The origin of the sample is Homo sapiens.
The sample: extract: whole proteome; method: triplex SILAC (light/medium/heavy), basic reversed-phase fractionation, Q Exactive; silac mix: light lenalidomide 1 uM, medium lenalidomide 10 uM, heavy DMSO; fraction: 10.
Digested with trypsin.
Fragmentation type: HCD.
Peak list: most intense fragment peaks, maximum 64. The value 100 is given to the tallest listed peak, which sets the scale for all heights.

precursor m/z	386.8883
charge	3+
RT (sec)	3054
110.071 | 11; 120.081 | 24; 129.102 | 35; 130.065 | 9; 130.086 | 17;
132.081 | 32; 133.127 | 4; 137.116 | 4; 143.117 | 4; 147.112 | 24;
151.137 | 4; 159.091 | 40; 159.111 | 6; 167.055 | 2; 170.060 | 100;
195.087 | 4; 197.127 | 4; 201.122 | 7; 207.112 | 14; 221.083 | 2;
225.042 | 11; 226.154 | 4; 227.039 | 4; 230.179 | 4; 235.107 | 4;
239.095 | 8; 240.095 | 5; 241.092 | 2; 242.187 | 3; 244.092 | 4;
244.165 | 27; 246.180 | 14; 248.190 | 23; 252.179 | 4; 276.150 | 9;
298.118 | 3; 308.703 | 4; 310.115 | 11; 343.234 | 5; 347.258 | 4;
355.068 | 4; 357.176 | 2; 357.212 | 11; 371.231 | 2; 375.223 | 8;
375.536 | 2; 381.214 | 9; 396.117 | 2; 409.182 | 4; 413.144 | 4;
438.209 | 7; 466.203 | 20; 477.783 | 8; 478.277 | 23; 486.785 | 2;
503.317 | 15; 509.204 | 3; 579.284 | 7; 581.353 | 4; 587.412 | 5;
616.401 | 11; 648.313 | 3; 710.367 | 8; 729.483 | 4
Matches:
1) WQDILKEVK, probability 0.50
2) WQDIIKEVK, probability 0.50
Mass alone cannot separate the I and L versions.
Explained peaks (first sequence):
ion	m/z
W immonium	159.091
y1-H2O	129.102
y1	147.112
y8-NH3²⁺	478.277
y1-NH3	130.086
y4	503.317
y2	246.180
y3-H2O	357.212
y5	616.401
p-NH3³⁺	381.214
y8-H2O²⁺	477.783
y3	375.223
b3-NH3	413.144
y6	729.483
y5²⁺	308.703
b2-NH3	298.118
int. QDI	357.176
y8²⁺	486.785